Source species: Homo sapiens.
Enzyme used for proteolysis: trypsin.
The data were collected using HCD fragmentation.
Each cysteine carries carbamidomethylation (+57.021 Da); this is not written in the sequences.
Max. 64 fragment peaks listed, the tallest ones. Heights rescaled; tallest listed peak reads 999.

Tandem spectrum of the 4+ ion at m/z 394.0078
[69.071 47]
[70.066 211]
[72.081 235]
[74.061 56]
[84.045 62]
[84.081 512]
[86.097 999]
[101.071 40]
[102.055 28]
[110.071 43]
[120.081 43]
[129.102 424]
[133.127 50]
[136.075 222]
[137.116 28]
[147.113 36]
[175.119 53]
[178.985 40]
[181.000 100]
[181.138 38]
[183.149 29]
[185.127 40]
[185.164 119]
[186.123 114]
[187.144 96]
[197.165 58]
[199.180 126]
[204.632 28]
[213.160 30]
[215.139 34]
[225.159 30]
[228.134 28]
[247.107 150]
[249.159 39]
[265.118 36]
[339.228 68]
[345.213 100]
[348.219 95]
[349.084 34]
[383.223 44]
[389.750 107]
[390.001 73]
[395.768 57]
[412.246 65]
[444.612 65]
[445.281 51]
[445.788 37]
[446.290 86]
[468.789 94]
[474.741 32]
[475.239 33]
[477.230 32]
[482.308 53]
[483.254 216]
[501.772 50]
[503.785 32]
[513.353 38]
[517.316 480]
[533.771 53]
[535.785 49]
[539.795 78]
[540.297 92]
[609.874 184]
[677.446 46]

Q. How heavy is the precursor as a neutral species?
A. 1572.002 Da; that is (m/z − 1.00728) times 4.

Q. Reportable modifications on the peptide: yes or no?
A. No.

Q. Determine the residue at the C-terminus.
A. The residue is arginine (R).

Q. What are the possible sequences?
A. KLIGKPLQPARPVR (confidence 99%)

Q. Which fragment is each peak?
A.
70.066	immonium P
72.081	immonium V
84.045	immonium Q-NH3
84.081	immonium K-NH3
86.097	immonium L/I
101.071	immonium Q
175.119	y1
186.123	y3^2+
225.159	b2-NH3
345.213	y9^3+
348.219	y6^2+
389.750	p-NH3^4+
390.001	p-NH3^4+ isotope
412.246	y7^2+
444.612	y12^3+
468.789	y8^2+
482.308	y13^3+
517.316	y9^2+
609.874	y11^2+

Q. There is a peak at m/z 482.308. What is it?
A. It is y13^3+ at m/z 482.308: the last 13 residues (LIGKPLQPARPVR), charge 3+.

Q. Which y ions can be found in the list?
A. y1, y3, y6, y7, y8, y9, y11, y12 and y13.

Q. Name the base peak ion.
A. m/z 86.097 is due to immonium L/I, that is, the immonium ion of leucine or isoleucine.